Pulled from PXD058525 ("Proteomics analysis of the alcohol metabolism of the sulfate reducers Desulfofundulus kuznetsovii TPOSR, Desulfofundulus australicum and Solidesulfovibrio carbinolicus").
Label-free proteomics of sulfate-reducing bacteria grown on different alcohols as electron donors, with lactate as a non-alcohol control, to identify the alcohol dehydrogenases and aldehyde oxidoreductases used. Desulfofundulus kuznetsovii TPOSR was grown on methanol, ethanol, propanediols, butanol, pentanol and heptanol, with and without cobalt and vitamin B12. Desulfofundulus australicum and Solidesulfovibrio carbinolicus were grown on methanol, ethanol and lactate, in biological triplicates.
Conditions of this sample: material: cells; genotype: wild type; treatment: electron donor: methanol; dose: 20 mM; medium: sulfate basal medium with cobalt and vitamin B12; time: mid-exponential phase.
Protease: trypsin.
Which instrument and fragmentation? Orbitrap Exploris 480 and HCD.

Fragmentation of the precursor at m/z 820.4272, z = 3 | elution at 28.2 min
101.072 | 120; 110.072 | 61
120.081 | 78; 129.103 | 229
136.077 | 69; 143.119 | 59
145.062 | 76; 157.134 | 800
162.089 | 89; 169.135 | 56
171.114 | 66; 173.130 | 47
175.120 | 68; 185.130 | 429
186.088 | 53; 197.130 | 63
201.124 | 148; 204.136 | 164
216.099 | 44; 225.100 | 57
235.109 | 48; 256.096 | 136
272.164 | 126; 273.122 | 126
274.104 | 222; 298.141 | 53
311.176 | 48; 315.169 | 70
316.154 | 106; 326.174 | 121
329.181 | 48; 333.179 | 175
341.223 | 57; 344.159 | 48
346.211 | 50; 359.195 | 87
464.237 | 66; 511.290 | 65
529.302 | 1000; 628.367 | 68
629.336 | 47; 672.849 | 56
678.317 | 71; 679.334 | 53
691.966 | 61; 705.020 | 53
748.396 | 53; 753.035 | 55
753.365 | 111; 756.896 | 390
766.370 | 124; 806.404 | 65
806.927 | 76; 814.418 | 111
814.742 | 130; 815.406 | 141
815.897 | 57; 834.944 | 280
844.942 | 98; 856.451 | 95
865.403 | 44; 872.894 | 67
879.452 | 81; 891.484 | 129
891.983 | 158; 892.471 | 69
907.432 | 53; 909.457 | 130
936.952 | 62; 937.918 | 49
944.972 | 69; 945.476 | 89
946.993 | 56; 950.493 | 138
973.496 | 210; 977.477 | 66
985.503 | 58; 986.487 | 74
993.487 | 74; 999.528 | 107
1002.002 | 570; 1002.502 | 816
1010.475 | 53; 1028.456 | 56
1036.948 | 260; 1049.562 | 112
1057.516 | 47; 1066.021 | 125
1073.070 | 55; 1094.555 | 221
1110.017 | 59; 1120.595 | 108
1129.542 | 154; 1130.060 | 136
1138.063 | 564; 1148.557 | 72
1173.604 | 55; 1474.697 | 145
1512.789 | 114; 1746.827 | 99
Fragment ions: 756.896 [y(15)(2+)] | 834.944 [y(17)(2+)] | 891.983 [y(18)(2+) iso1] | 201.124 [b(2)] | 950.493 [y(9)] | 1130.060 [y(22)(2+)] | 814.742 [precursor-NH3(3+)] | 891.484 [y(18)(2+)] | 766.370 [y(7)] | 101.072 [immonium Q] | 1512.789 [y(15)] | 1049.562 [y(10)] | 814.418 [precursor-H2O(3+)] | 1120.595 [y(11)] | 316.154 [b(3)] | 879.452 [y(8)] | 120.081 [immonium F] | 678.317 [b(6)] | 175.120 [y(1)] | 110.072 [immonium H] | 946.993 [y(19)-NH3(2+)] | 672.849 [y(13)(2+)] | 1173.604 [y(23)(2+)] | 298.141 [b(3)-H2O] | 748.396 [y(15)-NH3(2+)] | 679.334 [y(6)] | 629.336 [y(12)(2+)] | 173.130 [a(2)]
Proposed peptide: ISDFSQIGVPASHAVAISTNSTTR
ID confidence: near certain
Modifications: none
Molecular formula: C105H171N31O37
Monoisotopic mass: 2458.2452 Da
Error: +5.9 ppm
Share of listed intensity explained: 23%
Backbone bonds with an ion: 15 of 23
Protein: DNA methylase (C3Y92_05970, A0A4V0YQM4)
Residues: 483-506
Measured neutral mass: 2458.260 Da
Order taken from the database: F4-Q6, G8-V9, P10-A11, T19-T23
Looks chimeric with: ALSGQGGAEALREAYENNVPVEGK/3 at m/z 820.42, with 185.130 [b(2)] | 204.136 [y(2)] | 272.164 [b(3)] | 329.181 [b(4)] | 333.179 [y(3)] | 529.302 [y(5)] | 628.367 [y(6)] | 856.451 [y(8)] | 985.503 [y(9)] | 1148.557 [y(10)]